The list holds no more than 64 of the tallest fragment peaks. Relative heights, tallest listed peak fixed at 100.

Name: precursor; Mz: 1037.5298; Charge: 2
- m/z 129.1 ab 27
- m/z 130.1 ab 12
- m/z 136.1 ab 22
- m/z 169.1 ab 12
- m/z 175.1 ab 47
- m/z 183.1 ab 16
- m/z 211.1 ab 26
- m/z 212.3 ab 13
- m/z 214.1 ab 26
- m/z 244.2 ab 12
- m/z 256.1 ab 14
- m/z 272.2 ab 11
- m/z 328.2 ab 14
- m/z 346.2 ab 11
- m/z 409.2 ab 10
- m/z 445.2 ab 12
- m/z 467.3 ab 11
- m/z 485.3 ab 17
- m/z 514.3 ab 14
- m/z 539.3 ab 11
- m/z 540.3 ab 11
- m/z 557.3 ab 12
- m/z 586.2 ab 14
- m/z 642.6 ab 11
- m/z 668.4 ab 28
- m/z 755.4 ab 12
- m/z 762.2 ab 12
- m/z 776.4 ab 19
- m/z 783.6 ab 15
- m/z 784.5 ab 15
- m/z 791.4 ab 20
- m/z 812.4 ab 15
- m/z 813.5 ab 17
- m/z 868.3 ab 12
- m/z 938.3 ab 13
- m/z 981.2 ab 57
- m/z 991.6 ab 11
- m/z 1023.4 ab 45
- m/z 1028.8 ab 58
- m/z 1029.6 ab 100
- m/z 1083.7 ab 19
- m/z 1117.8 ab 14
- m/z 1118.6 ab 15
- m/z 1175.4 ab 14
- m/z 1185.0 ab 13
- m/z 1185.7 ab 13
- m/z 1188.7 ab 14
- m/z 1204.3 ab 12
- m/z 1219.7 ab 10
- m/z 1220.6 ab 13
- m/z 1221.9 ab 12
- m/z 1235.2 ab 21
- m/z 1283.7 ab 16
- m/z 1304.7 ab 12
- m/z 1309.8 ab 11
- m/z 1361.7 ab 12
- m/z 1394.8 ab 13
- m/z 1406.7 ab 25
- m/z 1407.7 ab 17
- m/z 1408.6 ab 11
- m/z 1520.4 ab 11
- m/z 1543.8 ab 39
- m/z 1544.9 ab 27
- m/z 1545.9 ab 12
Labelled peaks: 175.1: y1, 791.4: y6, 1083.7: y8, 1309.8: y10, 1406.7: y11, 256.1: b2, 467.3: b4, 668.4: b6, 991.6: b9, 1283.7: b11, 642.6: b11++, 1543.8: b13, 328.2: y3-NH3, 514.3: y4-NH3, 129.1: a1, 1028.8: parent-H2O++, 136.1: Y immonium, 1407.7: y11 isotope, 1544.9: b13 isotope
Best candidate: RVPNSNPPEYEFLWGLR (confidence 0.99)
Mods: none; Calculated monoisotopic mass: 2073.0432 Da; Mass error: +0.9 ppm; Matched intensity: 35%; Order not fixed by the main ion series: R1-V2, P3-N4, S5-N6, P8-E9, Y10-E11, F12-L13, W14-L16

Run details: This sample is of Homo sapiens origin. Recorded for this sample: strain: HEK; material: cell lysate; extract: GFP-Trap immunoprecipitation, on-bead trypsin/LysC digest; time: 2 days after transfection. Proteins were cut into peptides with trypsin. Instrument: Orbitrap Fusion; fragmentation: HCD. Expect fragment mass errors of up to 0.5 m/z.